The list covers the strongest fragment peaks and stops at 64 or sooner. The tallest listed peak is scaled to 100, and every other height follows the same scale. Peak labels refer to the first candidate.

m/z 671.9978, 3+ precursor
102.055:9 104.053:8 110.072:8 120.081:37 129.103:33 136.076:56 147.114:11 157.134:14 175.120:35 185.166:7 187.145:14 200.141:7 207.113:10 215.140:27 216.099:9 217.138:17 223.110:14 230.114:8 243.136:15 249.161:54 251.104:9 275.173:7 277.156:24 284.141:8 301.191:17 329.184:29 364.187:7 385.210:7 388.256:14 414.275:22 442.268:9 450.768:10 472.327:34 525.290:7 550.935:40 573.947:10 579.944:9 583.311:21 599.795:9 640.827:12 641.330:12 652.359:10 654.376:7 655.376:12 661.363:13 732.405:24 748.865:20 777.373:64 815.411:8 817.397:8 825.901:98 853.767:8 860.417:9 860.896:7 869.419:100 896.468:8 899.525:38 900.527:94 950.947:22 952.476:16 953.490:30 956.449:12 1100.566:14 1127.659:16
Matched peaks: 102.055 = Imm-E; 136.076 = Imm-Y; 175.120 = y1; 249.161 = a2; 277.156 = b2; 364.187 = b3; 550.935 = y14(3+); 579.944 = y15(3+); 583.311 = y9(2+); 640.827 = y10(2+); 641.330 = y10(2+) M+1; 748.865 = y12(2+); 777.373 = y13(2+); 825.901 = y14(2+); 860.417 = y15-H2O(2+); 860.896 = y15-NH3(2+); 869.419 = y15(2+); 950.947 = y16(2+)
Assignment: LYSPGSEDVLWYSEGRR
How sure: 99%
PTMs: none | Calculated monoisotopic mass: 2012.9592 Da | Error: +6.1 ppm | Intensity explained: 44% | Protein match: ATP-binding protein (SAMN02745219_01082, A0A1M6E0A6) | Neutral mass: 2012.972 Da | Stretches of unproven order: S6-E7, V9-R16

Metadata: Species of origin: Desulfofundulus sp. TPOSR. The proteins underwent trypsin digestion. The mass spectrometer used was Orbitrap Exploris 480, with HCD as the fragmentation method.